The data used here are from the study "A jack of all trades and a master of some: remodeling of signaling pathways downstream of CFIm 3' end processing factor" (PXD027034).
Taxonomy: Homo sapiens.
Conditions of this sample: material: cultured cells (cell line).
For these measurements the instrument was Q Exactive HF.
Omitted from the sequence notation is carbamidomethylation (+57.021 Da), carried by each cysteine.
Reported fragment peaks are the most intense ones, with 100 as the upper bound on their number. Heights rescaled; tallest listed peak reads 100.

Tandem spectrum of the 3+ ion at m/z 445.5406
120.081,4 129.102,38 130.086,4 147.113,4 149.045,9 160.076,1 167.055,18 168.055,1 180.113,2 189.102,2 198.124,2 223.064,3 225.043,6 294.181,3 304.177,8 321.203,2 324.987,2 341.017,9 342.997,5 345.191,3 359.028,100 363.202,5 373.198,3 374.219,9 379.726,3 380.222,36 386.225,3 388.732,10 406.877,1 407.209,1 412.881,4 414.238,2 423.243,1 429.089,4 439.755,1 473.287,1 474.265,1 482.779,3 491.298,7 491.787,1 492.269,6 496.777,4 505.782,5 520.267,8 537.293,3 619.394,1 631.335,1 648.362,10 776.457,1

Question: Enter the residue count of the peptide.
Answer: 9 amino acid residues.

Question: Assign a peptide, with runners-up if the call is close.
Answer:
  RFS(ph)FKKS(ph)FK 0.99

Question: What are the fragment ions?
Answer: 120.081 -> immonium F, 129.102 -> y1-H2O, 130.086 -> y1-NH3, 147.113 -> y1, 294.181 -> y2, 304.177 -> b2, 363.202 -> y3-H3PO4, 373.198 -> b3-H3PO4, 388.732 -> b6-H3PO4++, 412.881 -> p-H3PO4+++, 491.298 -> y4-H3PO4, 520.267 -> b4-H3PO4, 619.394 -> y5-H3PO4, 648.362 -> b5-H3PO4, 776.457 -> b6-H3PO4